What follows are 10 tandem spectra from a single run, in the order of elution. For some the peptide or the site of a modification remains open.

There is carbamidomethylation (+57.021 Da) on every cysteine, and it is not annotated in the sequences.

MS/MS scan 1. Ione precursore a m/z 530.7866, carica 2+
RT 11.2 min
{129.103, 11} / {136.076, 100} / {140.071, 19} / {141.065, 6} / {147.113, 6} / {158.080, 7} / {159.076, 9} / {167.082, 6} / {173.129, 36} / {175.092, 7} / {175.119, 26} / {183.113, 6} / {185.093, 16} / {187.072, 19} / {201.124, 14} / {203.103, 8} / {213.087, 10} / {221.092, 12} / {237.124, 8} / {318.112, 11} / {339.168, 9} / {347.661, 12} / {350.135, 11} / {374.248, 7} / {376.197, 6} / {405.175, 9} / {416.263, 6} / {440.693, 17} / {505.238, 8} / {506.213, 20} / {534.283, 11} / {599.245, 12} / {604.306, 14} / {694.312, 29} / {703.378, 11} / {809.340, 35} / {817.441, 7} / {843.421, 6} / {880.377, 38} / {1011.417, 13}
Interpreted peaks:
y1 +K	147.113
b2 +SL	201.124
y1-H2O	129.103
y7-NH3	843.421
b2-H2O	183.113
a2	173.129
Call: SLNEEAVK(+43.01)K, 35%

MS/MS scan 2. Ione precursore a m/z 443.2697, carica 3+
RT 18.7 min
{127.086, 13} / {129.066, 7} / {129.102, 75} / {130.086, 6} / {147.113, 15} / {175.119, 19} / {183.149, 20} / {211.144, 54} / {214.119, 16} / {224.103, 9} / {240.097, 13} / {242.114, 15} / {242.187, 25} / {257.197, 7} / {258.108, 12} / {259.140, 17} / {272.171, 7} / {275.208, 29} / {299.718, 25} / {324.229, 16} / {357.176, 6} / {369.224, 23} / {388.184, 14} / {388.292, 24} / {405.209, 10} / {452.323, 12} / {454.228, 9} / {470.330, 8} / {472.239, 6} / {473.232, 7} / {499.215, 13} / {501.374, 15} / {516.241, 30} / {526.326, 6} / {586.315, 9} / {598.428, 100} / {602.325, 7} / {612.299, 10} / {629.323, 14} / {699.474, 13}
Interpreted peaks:
y1 +K	147.113
y2 +K	275.208
y3 +I	388.292
y4 +L	501.374
y5 +P	598.428
y5++	299.718
y6 +T	699.474
b2 +(+43.01)-SK	259.140
b3 +E	388.184
b4 +Q	516.241
b5 +L	629.323
y1-H2O	129.102
y1-NH3	130.086
y2-H2O	257.197
y9-H2O++	526.326
b2-NH3	242.114
b4-NH3	499.215
b5-NH3	612.299
b6-NH3++	357.176
b7-H2O++	405.209
int(PL-CO)	183.149
int(PL)	211.144
int(EQ-H2O)	240.097
int(IK)	242.187
int(EQ)	258.108
int(PLI)	324.229
int(PLIK)	452.323
int(EQLT)	472.239
Call: (+43.01)-SKEQLTPLIKK, 90%

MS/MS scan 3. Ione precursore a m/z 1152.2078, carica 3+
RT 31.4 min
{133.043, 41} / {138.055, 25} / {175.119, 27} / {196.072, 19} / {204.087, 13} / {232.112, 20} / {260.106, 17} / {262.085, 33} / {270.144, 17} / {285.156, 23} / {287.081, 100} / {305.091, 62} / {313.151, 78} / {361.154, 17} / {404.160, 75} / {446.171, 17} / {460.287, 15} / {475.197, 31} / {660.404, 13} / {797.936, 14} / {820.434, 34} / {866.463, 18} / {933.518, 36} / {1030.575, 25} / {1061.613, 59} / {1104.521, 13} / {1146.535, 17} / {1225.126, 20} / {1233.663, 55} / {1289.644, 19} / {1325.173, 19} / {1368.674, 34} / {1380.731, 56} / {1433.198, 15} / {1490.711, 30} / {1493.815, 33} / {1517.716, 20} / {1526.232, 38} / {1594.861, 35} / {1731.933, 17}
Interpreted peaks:
y1 +R	175.119
y4 +ATL	460.287
y6 +TV	660.404
y7 +C	820.434
y8 +L	933.518
y9 +K	1061.613
y11 +GD	1233.663
y12 +F	1380.731
y13 +L	1493.815
y14 +T	1594.861
y14++	797.936
y15 +H	1731.933
y15++	866.463
y18++ +KSL	1030.575
y21++ +NCD	1225.126
y22++ +E	1289.644
y24++ +SA	1368.674
y25++ +E	1433.198
y26++ +D	1490.711
y27++ +A	1526.232
b2 +(+43.01)-TC	305.091
b3 +V	404.160
b4 +A	475.197
y27-NH3++	1517.716
b2-H2O	287.081
precursor-NH3+++	1146.535
int(CV-CO)	232.112
int(CV)	260.106
int(CT)	262.085
int(CTV)	361.154
int(CVAD)	446.171
immonium C(cam)	133.043
Call: (+43.01)-TCVADESAENCDKSLHTLFGDKLCTVATLR, 90%

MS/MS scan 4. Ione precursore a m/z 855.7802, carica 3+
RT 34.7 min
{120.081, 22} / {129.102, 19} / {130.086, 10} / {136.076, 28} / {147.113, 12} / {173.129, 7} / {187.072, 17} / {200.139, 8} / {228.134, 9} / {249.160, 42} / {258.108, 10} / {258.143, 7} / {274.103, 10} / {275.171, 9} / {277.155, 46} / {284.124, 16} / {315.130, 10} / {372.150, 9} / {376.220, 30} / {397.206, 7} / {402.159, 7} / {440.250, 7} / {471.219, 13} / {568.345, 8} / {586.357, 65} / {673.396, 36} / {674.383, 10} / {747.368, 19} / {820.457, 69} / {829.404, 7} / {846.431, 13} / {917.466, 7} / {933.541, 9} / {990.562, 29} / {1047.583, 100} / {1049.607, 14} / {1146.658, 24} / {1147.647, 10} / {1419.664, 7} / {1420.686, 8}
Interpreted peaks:
y1 +K	147.113
y2 +Q	275.171
y5 +PLT	586.357
y6 +S	673.396
y7 +F	820.457
y8 +I	933.541
y9 +G	990.562
y10 +G	1047.583
y11 +V	1146.658
b2 +LY	277.155
b3 +V	376.220
b7	747.368
b8 +V	846.431
b9 +A	917.466
b14	1419.664
y1-H2O	129.102
y1-NH3	130.086
y2-NH3	258.143
y5-H2O	568.345
b8-NH3	829.404
a2	249.160
int(GE)	187.072
int(QV-CO)	200.139
int(QV)	228.134
int(EQ)	258.108
int(SGE)	274.103
int(GEQ)	315.130
int(N(+0.98)GAQ)	372.150
int(SGEQ)	402.159
int(PLTQ)	440.250
immonium F	120.081
immonium Y	136.076
Call: LYVN(+0.98)GAQVATSGEQVGGIFSPLTQK, 90%

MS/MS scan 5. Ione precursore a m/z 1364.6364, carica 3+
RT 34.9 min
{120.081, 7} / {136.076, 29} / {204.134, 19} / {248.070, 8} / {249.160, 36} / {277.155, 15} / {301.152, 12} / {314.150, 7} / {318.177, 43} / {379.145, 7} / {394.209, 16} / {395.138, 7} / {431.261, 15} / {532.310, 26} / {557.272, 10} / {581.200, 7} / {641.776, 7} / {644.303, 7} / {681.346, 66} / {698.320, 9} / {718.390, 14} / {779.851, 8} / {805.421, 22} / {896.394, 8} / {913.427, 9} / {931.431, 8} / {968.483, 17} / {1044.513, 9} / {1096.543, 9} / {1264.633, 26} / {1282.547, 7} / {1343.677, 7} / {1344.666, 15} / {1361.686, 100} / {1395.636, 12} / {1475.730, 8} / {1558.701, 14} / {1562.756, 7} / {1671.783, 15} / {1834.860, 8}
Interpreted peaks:
y2 +GK	204.134
y3 +N	318.177
y4 +I	431.261
y5 +T	532.310
y6 +W	718.390
y7 +S	805.421
y8 +Y	968.483
y9 +Q	1096.543
y11 +PA	1264.633
y12 +P	1361.686
y12++	681.346
y13 +N	1475.730
y14 +S	1562.756
b2 +IY	277.155
b13	1558.701
b13++	779.851
b14 +L	1671.783
b15 +Y	1834.860
y3-NH3	301.152
y7-H2O++	394.209
y12-H2O	1343.677
y12-NH3	1344.666
a2	249.160
int(SC)	248.070
int(CFA)	379.145
int(SCF)	395.138
int(PPAQY)	557.272
int(PPAQYS)	644.303
immonium F	120.081
immonium Y	136.076
Call: IYPSFTYYHSGQNLYLSCFADSNPPAQYSWTINGK via the M+2 peak, 90%

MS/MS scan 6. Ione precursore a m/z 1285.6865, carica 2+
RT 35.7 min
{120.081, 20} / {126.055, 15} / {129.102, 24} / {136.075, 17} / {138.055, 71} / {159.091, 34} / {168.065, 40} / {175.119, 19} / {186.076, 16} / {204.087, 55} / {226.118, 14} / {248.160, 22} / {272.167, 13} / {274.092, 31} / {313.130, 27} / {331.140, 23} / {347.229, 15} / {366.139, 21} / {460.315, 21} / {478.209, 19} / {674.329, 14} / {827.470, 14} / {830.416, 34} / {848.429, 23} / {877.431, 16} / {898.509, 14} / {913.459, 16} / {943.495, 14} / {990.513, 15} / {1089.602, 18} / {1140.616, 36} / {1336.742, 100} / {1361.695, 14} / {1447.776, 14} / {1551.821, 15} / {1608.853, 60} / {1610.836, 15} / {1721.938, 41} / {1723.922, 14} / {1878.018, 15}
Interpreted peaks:
y2 +TK	248.160
y3 +V	347.229
y4 +L	460.315
y7 +HMV	827.470
y8 +A	898.509
y11 +GGQ	1140.616
y13 +PV	1336.742
y15 +SQ	1551.821
y16 +G	1608.853
y17 +L	1721.938
y19 +GV	1878.018
b3 +GSW	331.140
b4 +F	478.209
b8	848.429
y1-H2O	129.102
y14-NH3	1447.776
b3-H2O	313.130
b6-H2O	674.329
b8-H2O	830.416
b9-H2O	943.495
int(QP)	226.118
immonium F	120.081
immonium W	159.091
Call: GSWFLTGVLGSQPVGGQAHMVLVTK via the M+1 peak, 99%

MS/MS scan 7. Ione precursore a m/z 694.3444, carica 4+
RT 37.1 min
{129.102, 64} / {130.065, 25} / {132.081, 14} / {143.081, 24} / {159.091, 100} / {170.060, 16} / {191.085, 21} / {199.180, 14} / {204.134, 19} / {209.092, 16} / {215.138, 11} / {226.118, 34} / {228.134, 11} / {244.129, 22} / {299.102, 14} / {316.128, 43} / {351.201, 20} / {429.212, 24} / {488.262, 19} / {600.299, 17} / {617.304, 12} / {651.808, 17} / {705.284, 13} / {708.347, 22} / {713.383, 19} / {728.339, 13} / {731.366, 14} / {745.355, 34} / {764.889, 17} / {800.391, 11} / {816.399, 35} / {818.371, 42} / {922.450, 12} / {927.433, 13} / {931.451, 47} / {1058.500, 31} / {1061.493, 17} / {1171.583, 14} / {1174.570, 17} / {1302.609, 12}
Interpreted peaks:
y11	1302.609
y11++	651.808
y12++ +L	708.347
y13++ +L	764.889
y15++ +WE	922.450
b7	705.284
b8 +L	818.371
b9 +I	931.451
y1-H2O	129.102
y2-H2O	244.129
a2	191.085
int(IWE)	429.212
immonium W	159.091
Call: SMGGKEDLIWELLN(+0.98)QAQEHFGKDK, 55%; alternatively SMGGKEDLIWELLNQ(+0.98)AQEHFGKDK, 15%; alternatively SMGGKEDLIWELLNQAQ(+0.98)EHFGKDK, 15%

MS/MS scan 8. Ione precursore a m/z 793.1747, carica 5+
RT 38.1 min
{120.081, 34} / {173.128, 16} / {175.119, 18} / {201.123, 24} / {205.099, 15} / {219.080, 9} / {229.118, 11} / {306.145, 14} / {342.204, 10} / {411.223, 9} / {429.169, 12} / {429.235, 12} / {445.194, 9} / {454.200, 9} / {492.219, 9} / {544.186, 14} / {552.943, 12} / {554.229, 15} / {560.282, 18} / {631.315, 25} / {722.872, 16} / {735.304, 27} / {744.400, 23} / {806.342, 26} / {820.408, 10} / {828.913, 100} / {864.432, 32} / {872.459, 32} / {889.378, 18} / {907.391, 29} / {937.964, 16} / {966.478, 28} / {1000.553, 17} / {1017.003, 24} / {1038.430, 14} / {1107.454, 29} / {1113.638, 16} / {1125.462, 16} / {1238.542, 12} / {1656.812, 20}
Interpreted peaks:
y1 +R	175.119
y5	560.282
y6 +A	631.315
y7 +L	744.400
y8 +Q	872.459
y9 +K	1000.553
y10 +L	1113.638
y13++ +TDD	722.872
y15 +PD	1656.812
y15++	828.913
y15+++	552.943
y16++ +A	864.432
y17++ +F	937.964
y18++ +G	966.478
y19++ +T	1017.003
b4	492.219
b6 +QD	735.304
b7 +A	806.342
b8 +T	907.391
b8++	454.200
b9 +M	1038.430
b10 +S	1125.462
b11 +I	1238.542
b8-H2O	889.378
b8-H2O++	445.194
b10-H2O	1107.454
b10-H2O++	554.229
int(SI-CO)	173.128
int(SI)	201.123
int(GF)	205.099
int(MS)	219.080
int(LD)	229.118
int(TGF)	306.145
int(ILD)	342.204
int(SILD)	429.235
int(PDTDD)	544.186
immonium F	120.081
Call: YRGDQDATMSILDISMMTGFAPDTDDLKQLANGVDR via the M+1 peak, 99%

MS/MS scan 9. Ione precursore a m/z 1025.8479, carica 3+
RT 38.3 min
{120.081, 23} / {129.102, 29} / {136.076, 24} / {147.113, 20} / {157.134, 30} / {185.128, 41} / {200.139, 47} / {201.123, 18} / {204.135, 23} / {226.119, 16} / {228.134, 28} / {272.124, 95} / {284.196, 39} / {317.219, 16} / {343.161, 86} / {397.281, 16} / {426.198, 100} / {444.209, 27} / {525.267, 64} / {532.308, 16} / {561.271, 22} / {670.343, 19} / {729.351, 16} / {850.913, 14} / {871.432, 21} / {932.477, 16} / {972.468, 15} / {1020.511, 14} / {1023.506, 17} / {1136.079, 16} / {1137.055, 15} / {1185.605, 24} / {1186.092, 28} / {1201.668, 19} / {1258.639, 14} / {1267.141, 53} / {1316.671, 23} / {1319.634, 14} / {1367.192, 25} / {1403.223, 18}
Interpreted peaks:
y1 +K	147.113
y2 +G	204.135
y3 +L	317.219
y6 +GSA	532.308
y10	1023.506
y16++	850.913
y18++ +KD	972.468
y21++ +DVL	1136.079
y22++ +V	1185.605
y23++ +Y	1267.141
y24++ +V	1316.671
y25++ +T	1367.192
b2 +(+43.01)-DL	272.124
b3 +A	343.161
b4 +T	444.209
y1-H2O	129.102
y19-NH3++	1020.511
y23-NH3++	1258.639
b4-H2O	426.198
b5-H2O	525.267
int(LA-CO)	157.134
int(LA)	185.128
int(TV)	201.123
immonium F	120.081
immonium Y	136.076
Call: (+43.01)-DLATVYVDVLKDSGRDYVSQFEGSALGK, 35%

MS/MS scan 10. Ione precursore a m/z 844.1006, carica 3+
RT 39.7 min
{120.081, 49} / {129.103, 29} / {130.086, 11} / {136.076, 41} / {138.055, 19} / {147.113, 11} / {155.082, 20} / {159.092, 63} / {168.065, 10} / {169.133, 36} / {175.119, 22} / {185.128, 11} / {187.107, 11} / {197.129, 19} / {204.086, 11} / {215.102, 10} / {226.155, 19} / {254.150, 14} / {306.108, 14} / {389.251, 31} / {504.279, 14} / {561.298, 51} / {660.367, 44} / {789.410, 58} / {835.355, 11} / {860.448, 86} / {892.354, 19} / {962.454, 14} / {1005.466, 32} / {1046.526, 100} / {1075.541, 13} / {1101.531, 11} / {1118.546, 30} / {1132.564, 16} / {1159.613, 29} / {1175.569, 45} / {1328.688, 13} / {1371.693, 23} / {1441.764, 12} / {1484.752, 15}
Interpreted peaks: none made
Call: unidentified

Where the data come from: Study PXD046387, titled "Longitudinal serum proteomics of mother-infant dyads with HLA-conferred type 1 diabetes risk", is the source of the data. The sample was prepared from Homo sapiens. Serum diluted in 8 M urea, reduced (DTT), alkylated (IAA), trypsin digested, SepPak desalted; 500 ng on EASY-nLC 1200 with 40 cm C18 column, Q Exactive HF, data-dependent top-15 HCD. The sample: material: serum; clinical group: HLA-conferred type 1 diabetes risk; time: time of delivery. enzyme=trypsin. Instrument used: Q Exactive HF. Fragmentation used: HCD.